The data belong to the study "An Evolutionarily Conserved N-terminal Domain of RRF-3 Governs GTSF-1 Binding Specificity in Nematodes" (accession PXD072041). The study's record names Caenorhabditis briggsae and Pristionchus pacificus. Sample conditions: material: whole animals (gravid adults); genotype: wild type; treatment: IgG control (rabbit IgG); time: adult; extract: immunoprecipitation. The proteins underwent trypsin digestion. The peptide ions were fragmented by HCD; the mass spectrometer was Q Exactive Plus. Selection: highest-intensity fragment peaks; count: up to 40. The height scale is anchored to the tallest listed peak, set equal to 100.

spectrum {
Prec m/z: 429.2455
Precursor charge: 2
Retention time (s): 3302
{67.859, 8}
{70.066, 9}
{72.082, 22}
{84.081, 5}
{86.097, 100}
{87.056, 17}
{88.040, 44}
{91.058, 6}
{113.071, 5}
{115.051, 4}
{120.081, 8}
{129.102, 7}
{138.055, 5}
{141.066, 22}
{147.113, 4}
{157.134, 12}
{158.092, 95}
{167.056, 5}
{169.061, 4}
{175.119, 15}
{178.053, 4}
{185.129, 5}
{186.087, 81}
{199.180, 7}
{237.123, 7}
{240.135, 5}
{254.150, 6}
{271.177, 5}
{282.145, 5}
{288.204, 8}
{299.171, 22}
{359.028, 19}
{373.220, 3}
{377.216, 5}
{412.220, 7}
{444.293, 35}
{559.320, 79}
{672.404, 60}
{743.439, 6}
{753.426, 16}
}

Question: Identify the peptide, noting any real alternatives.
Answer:
* NAIDGVLR, probability 99%

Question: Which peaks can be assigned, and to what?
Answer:
175.119	y1
288.204	y2
444.293	y4
559.320	y5
672.404	y6
743.439	y7
186.087	b2
299.171	b3
169.061	b2-17
282.145	b3-17
87.056	a1
158.092	a2
271.177	a3
157.134	AI-28 internal
185.129	AI internal
72.082	imm. V
86.097	imm. L/I
88.040	imm. D

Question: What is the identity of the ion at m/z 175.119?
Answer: Ion y1 is the peak at m/z 175.119: the last residue (R), charge 1+.